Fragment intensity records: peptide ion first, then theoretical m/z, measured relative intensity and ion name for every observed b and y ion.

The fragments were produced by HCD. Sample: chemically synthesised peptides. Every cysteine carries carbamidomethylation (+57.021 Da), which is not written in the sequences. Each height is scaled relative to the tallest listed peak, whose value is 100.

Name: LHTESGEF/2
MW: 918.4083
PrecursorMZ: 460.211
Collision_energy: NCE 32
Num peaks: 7
166.0863 100 y1
251.1503 45 b2
352.1979 14 b3
481.2405 6 b4
568.2725 3 b5
625.2940 15 b6
754.3366 17 b7

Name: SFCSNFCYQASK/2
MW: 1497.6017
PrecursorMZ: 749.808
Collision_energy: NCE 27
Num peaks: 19
147.1128 13 y1
234.1448 42 y2
235.1077 43 b2
305.1819 48 y3
395.1384 36 b3
433.2405 29 y4
482.1704 4 b4
596.2133 3 b5
596.3038 37 y5
632.7579 73 y10^2
706.2921 5 y11^2
743.2817 9 b6
756.3345 75 y6
903.4029 62 y7
1017.4459 52 y8
1066.3757 1 b8
1104.4779 100 y9
1194.4343 2 b9
1264.5085 68 y10

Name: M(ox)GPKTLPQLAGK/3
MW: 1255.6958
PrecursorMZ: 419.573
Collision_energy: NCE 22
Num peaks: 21
147.1128 3 y1
194.6314 2 y4^2
204.1343 6 y2
205.0641 3 b2
266.1334 1 b5^2
275.1714 15 y3
307.1870 100 y6^2
322.6754 5 b6^2
363.7291 1 y7^2
371.2018 8 b7^2
388.2554 30 y4
430.2119 4 b4
435.2311 9 b8^2
491.7731 2 b9^2
516.3140 13 y5
526.8268 7 y10^2
531.2595 20 b5
555.3375 7 y11^2
613.3668 53 y6
644.3436 38 b6
869.4550 4 b8

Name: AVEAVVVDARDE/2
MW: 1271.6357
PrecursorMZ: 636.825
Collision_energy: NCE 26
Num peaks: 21
148.0604 43 y1
171.1128 6 b2
263.0874 100 y2
300.1554 8 b3
371.1925 18 b4
470.2609 14 b5
490.2256 3 y4
563.2986 14 b11^2
569.3293 7 b6
601.3066 6 y11^2
605.2526 10 y5
668.3978 3 b7
704.3210 18 y6
783.4247 10 b8
803.3893 30 y7
854.4618 7 b9
902.4578 9 y8
973.4949 7 y9
1010.5629 74 b10
1102.5375 6 y10
1125.5898 19 b11

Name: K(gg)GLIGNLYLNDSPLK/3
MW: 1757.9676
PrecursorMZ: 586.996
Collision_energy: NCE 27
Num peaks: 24
147.1128 6 y1
260.1969 2 y2
300.1666 1 b2
349.2032 6 b6^2
357.2496 17 y3
393.7214 10 y7^2
405.7452 12 b7^2
413.2507 8 b3
444.2816 16 y4
475.2531 11 y8^2
487.2769 5 b8^2
526.3348 13 b4
531.7951 2 y9^2
543.8190 1 b9^2
559.3086 15 y5
583.3562 8 b5
658.3539 1 b11^2
673.3515 80 y6
697.3992 63 b6
786.4356 100 y7
810.4832 68 b7
949.4989 41 y8
973.5466 18 b8
1062.5830 2 y9

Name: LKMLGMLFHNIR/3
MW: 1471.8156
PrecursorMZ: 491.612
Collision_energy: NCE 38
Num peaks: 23
175.1190 46 y1
242.1863 14 b2
270.1561 29 y4^2
288.2030 10 y2
343.6903 18 y5^2
373.2268 12 b3
400.2323 14 y6^2
402.2459 44 y3
465.7525 9 y7^2
486.3109 2 b4
494.2633 24 y8^2
539.3049 92 y4
543.3323 3 b5
550.8053 17 y9^2
616.3256 6 y10^2
674.3728 8 b6
680.3730 4 y11^2
686.3733 100 y5
799.4573 55 y6
930.4978 14 y7
987.5193 83 y8
1100.6034 20 y9
1231.6438 4 y10

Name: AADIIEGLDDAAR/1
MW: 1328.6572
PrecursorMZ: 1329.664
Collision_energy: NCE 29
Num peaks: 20
175.1190 26 y1
246.1561 4 y2
258.1085 3 b3
317.1932 100 y3
371.1925 10 b4
432.2201 81 y4
484.2766 3 b5
547.2471 5 y5
613.3192 4 b6
670.3406 7 b7
717.3526 61 y7
783.4247 5 b8
846.3952 5 y8
898.4517 2 b9
959.4792 3 y9
1013.4786 3 b10
1072.5634 92 y10
1084.5157 4 b11
1155.5529 2 b12
1187.5902 10 y11

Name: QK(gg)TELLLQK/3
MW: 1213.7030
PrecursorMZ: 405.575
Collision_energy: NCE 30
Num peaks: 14
147.1128 29 y1
194.6314 4 y3^2
251.1734 8 y4^2
275.1714 35 y2
301.1506 2 b4^2
388.2554 100 y3
472.2514 5 b3
501.3395 75 y4
601.2940 12 b4
614.4236 22 y5
714.3781 13 b5
743.4662 6 y6
827.4622 2 b6
844.5139 6 y7

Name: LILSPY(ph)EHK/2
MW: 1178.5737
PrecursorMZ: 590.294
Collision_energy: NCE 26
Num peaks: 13
147.1128 5 y1
227.1754 80 b2
284.1717 4 y2
340.2595 15 b3
377.1520 29 y5^2
420.6680 14 y6^2
427.2915 11 b4
477.2101 40 y7^2
533.7521 7 y8^2
656.2440 2 y4
753.2968 70 y5
840.3287 83 y6
953.4128 100 y7

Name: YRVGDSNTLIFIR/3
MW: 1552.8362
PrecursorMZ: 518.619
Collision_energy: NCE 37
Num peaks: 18
175.1190 32 y1
274.6814 2 y4^2
288.2030 12 y2
320.1717 6 b2
339.6639 1 b6^2
396.6854 2 b7^2
419.2401 3 b3
435.2714 67 y3
447.2092 2 b8^2
476.2616 3 b4
548.3555 100 y4
591.2885 30 b5
661.4396 26 y5
678.3206 13 b6
762.4872 7 y6
792.3635 29 b7
893.4112 16 b8
1006.4952 4 b9

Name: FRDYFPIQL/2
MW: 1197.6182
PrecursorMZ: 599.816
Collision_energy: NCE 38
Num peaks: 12
132.1019 11 y1
260.1605 8 y2
304.1768 4 b2
365.1714 1 b5^2
413.6978 4 b6^2
419.2037 12 b3
470.2973 1 y4
582.2671 21 b4
729.3355 100 b5
826.3882 12 b6
939.4723 19 b7
1067.5309 3 b8

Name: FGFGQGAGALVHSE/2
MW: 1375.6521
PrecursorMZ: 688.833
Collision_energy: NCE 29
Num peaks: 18
205.0972 44 b2
352.1656 16 b3
372.1514 70 y3
409.1870 8 b4
471.2198 21 y4
513.2542 7 y11^2
537.2456 16 b5
584.3038 16 y5
586.7884 14 y12^2
615.3067 5 b13^2
655.3409 12 y6
712.3624 49 y7
783.3995 21 y8
840.4210 100 y9
968.4796 6 y10
1025.5011 58 y11
1172.5695 6 y12
1229.5909 6 y13

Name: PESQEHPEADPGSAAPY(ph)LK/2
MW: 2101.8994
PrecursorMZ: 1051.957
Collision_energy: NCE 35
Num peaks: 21
147.1128 2 y1
227.1026 6 b2
260.1969 3 y2
314.1347 2 b3
442.1932 6 b4
503.2265 8 y3
571.2358 13 b5
600.2793 100 y4
671.3164 20 y5
681.2839 6 b13^2
708.2947 39 b6
742.3535 6 y6
829.3856 2 y7
886.4070 2 y8
934.3901 7 b8
983.4598 36 y9
1005.4272 6 b9
1120.4541 36 b10
1395.6191 7 y13
1432.5975 5 b14
1503.6346 10 b15